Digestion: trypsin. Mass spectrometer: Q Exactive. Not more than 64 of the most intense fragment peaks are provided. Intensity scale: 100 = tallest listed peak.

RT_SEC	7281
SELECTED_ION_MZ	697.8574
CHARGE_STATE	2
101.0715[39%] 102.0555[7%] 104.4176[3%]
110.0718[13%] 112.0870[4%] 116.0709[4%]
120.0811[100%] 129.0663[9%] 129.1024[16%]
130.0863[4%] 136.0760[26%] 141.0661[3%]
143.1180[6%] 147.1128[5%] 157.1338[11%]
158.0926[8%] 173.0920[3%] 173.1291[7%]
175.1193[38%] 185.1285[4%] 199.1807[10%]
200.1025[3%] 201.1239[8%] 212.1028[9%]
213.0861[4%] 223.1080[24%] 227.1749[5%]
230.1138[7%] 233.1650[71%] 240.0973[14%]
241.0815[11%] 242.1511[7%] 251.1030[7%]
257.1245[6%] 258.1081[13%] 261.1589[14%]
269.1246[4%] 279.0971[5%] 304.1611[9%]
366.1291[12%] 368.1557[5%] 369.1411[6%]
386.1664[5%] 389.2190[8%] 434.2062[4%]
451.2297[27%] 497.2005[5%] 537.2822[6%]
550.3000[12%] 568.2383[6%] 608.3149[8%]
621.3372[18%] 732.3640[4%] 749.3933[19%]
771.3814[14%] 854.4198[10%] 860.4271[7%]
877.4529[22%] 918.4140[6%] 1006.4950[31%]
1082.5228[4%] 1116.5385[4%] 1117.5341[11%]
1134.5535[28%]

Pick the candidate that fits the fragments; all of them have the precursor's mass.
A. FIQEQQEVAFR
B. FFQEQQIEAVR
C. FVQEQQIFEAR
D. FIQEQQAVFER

D, sequence FIQEQQAVFER.

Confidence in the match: 0.99
Ions assigned:
120.0811,imm(F)
233.1650,a2
101.0715,imm(Q)
175.1193,y1
1006.4950,y8
1134.5535,y9
451.2297,y3
877.4529,y7
749.3933,y6
621.3372,y5
261.1589,b2
240.0973,int QE-H2O
258.1081,int QE
550.3000,y4
1117.5341,y9-NH3
304.1611,y2
389.2190,b3
158.0926,y1-NH3
242.1511,int IQ
230.1138,int QE-CO
860.4271,y7-NH3
102.0555,imm(E)
257.1245,int QQ
386.1664,int QEQ
368.1557,int QEQ-H2O
1116.5385,y9-H2O
732.3640,y6-NH3
112.0870,imm(R-NH3)
434.2062,y3-NH3
200.1025,int QA
Likely interfering peptide: SYDIM[Oxidation]YAAYQR (2+, m/z 698.81): b2 251.1030, b3 366.1291, y5 608.3149, y6 771.3814, y7 918.4140